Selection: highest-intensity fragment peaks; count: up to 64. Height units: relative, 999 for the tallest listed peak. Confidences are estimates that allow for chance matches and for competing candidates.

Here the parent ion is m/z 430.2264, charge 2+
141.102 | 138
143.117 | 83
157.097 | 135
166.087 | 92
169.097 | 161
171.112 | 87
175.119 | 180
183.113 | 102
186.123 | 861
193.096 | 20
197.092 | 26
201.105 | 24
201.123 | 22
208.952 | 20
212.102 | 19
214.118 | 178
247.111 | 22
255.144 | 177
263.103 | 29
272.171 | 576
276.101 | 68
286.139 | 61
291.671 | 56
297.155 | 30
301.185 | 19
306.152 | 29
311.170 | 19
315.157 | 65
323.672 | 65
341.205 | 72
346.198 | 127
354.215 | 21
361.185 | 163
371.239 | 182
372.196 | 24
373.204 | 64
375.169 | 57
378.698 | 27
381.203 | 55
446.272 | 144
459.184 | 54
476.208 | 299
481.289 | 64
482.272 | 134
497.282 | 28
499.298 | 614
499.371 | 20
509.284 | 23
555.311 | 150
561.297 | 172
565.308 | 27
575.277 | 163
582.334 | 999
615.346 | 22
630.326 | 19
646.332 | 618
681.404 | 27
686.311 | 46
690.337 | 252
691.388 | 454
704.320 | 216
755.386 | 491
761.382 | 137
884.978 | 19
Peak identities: [(175.12, "y1"), (186.12, "a2"), (197.09, "b2-NH3"), (214.12, "b2"), (247.11, "internal-VM[Oxidation]"), (255.14, "y2-NH3"), (272.17, "y2"), (276.10, "internal-M[Oxidation]Q"), (291.67, "y5-CH4SO^2"), (297.16, "b3-CH4SO"), (315.16, "y5-NH3^2"), (323.67, "y5^2"), (341.21, "y6-CH4SO^2"), (354.22, "y3-NH3"), (371.24, "y3"), (373.20, "y6^2"), (375.17, "internal-VM[Oxidation]Q"), (481.29, "y4-H2O"), (482.27, "y4-NH3"), (499.30, "y4"), (582.33, "y5-CH4SO"), (646.33, "y5"), (681.40, "y6-CH4SO")]
Assignment: NVM[Oxidation]QVPR
Certainty: very high, 99%
Modifications: oxidation on M3; Error: +0.1 ppm; Bonds covered: 6 of 6; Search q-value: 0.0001; Source protein: Large ribosomal subunit protein uL5 (rplE, Q6MJ25); Protein's organism: Bdellovibrio bacteriovorus; Precursor neutral mass: 858.438 Da

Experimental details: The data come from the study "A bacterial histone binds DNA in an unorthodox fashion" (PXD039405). Recorded for this sample: organism: Bdellovibrio bacteriovorus; material: cells; extract: whole cell extract; method: Q Exactive, HCD, 120 min gradient. Protein digestion was performed with trypsin. The fragmentation method was HCD.